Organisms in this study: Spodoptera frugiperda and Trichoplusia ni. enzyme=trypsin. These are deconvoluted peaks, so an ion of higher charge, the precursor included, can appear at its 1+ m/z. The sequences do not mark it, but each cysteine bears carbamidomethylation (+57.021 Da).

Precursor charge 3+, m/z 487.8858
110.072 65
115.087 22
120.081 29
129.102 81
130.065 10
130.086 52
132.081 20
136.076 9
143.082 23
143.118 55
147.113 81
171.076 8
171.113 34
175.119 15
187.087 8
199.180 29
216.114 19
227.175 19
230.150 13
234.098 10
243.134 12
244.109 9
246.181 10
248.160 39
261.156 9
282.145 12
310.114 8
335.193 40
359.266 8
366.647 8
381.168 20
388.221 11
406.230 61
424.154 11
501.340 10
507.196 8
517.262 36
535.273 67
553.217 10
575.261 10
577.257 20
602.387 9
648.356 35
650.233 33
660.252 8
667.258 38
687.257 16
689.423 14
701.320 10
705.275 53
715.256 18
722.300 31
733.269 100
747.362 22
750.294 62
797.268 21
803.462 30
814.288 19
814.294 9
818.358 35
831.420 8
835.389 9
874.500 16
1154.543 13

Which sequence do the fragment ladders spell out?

At charge 3+, a precursor m/z of 487.8858 gives a neutral mass of 1460.636 Da.

Reading from the C-terminal end, the y series starts at water plus a proton (19.018):
y1 147.113: +128.095 = K
y2 248.160: +101.047 = T
y3 335.193: +87.033 = S
y4 406.230: +71.037 = A
y5 535.273: +129.043 = E
y6 648.356: +113.083 = L/I
Last y ion to MH+: 813.29 = an unassigned stretch

b series, N-terminal residue first, counted from a proton (1.007):
b2 244.109: +243.102 = a gap consistent with D + Q, or E + N, or G + W
b3 381.168: +137.059 = H
b5 553.217: +172.049 = a gap consistent with D + G
b6 667.258: +114.041 = N
b7 814.294: +147.036 = M(+15.99)

From these steps alone: <gap 243.102>H<gap 172.049>NM[Oxidation]LEASTK. L = Leu or Ile.

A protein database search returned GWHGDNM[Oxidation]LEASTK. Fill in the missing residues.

243.102 Da is GW, whose residues add up to 243.101.
172.049 Da is GD, whose residues add up to 172.048.
Whole peptide: calculated 1460.635 Da, measured 1460.636.

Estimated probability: 99%
Interpreted peaks: 110.072 is imm(H), 129.102 is y(1)-18, 130.086 is y(1)-17, 147.113 is y(1), 216.114 is a(2), 230.150 is y(2)-18, 243.134 is int. LE, 244.109 is b(2), 248.160 is y(2), 310.114 is int. HGD, 335.193 is y(3), 381.168 is b(3), 388.221 is y(4)-18, 406.230 is y(4), 517.262 is y(5)-18, 535.273 is y(5), 553.217 is b(5), 648.356 is y(6), 650.233 is b(6)-17, 667.258 is b(6), 750.294 is b(7)-64, 797.268 is b(7)-17, 814.294 is b(7), 1154.543 is y(11)-64